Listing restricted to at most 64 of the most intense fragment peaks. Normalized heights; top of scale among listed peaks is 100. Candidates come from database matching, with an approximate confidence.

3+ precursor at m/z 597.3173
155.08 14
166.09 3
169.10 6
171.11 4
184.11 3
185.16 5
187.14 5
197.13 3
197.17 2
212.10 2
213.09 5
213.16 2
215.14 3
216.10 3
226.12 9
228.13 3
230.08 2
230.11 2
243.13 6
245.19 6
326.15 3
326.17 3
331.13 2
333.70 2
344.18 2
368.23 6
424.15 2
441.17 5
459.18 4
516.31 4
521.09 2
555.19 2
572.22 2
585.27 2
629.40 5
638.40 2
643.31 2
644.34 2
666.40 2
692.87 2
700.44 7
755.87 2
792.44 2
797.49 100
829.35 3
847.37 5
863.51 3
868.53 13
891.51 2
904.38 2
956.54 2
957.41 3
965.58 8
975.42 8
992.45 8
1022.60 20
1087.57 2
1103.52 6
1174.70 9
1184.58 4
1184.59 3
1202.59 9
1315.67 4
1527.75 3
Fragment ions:
- y2, 245.19
- b3, 230.11
- b5, 459.18
- b8, 847.37
- b9, 975.42
- b10, 1103.52
- b11, 1202.59
- b12, 1315.67
- b3-18, 212.10
- b4-18, 326.15
- b5-18, 441.17
- b6-18, 572.22
- b8-18, 829.35
- b9-18, 957.41
- b11-18, 1184.58
- b14-18, 1527.75
Putative peptide: AGTNDMKEQKVIETLL
Probability correct: 0.99
Other contenders: -
Formula: C76H132N20O27S
Protein's organism: Caenorhabditis elegans
Measured neutral mass: 1788.930 Da
Stretches of unproven order: A1-T3, N4-D5, M6-E8, E13-T14

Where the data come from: Sample: Caenorhabditis elegans. Recorded for this sample: strain: syp-4::ha(ie29); gfp::cosa-1(meIs8); genotype: HA-tagged SYP-4, GFP-tagged COSA-1; material: meiotic nuclei from germline; time: young adult (48 hours after L1); medium: peptone-enriched nematode growth medium with E. coli OP50; treatment: bait: anti-HA antibody (SYP-4::HA); extract: anti-HA immunoprecipitation, in-gel digestion. Digested with chymotrypsin.